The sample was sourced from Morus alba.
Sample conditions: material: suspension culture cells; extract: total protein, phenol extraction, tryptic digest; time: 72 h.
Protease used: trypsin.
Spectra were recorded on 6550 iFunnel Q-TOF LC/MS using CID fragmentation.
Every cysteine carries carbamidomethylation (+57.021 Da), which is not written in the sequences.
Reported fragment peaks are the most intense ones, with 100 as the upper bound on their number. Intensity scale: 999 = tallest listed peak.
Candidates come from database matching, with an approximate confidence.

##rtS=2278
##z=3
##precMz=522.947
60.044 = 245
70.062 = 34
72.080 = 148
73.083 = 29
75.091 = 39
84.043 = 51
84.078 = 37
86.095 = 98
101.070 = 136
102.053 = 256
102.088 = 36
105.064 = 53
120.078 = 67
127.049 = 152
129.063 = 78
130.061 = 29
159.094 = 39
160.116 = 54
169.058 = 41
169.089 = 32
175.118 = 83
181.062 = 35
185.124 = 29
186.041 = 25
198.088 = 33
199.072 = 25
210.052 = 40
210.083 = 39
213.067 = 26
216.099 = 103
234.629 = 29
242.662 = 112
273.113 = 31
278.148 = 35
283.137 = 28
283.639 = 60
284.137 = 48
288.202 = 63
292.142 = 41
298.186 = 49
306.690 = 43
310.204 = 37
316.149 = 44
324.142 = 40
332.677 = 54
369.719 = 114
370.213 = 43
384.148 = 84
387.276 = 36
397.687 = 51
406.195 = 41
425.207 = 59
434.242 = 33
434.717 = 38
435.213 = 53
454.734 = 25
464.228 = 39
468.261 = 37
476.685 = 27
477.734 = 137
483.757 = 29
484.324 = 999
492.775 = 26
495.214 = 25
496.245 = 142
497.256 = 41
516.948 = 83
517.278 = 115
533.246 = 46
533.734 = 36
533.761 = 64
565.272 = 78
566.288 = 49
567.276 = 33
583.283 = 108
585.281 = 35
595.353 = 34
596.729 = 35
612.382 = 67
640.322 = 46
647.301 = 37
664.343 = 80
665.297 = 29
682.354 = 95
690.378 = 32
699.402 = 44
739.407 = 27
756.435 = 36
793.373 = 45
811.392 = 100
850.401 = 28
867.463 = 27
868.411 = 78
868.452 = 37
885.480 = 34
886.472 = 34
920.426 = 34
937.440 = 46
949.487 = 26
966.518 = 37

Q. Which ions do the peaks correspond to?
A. 60.044 -> immonium S, 70.062 -> immonium P, 72.080 -> immonium V, 73.083 -> immonium V isotope, 84.043 -> immonium E-H2O, 86.095 -> immonium L/I, 101.070 -> immonium Q, 102.053 -> immonium E, 175.118 -> y1, 198.088 -> internal SQ-H2O, 216.099 -> internal SQ, 242.662 -> y4^2+, 283.137 -> b3, 288.202 -> y2, 298.186 -> y5-NH3^2+, 306.690 -> y5^2+, 316.149 -> internal SVE, 369.719 -> y7-H2O^2+, 370.213 -> y7-NH3^2+, 387.276 -> y3, 434.242 -> y8-H2O^2+, 484.324 -> y4, 492.775 -> y9^2+, 496.245 -> b5, 516.948 -> precursor-H2O^3+, 517.278 -> precursor-NH3^3+, 565.272 -> b6-H2O, 583.283 -> b6, 595.353 -> y5-NH3, 612.382 -> y5, 664.343 -> b7-H2O, 682.354 -> b7, 699.402 -> y6, 739.407 -> y7-NH3, 756.435 -> y7, 793.373 -> b8-H2O, 811.392 -> b8, 850.401 -> b9-H2O, 867.463 -> y8-H2O, 868.411 -> b9, 868.452 -> y8-NH3, 885.480 -> y8, 937.440 -> b10-H2O, 966.518 -> y9-H2O

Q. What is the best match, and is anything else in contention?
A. APNNVSVEGSQPVIR
Reliability: confident, 99%
Other contenders: -

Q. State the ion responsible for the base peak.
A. m/z 484.324 represents y4, namely the last 4 residues (PVIR), charge 1+.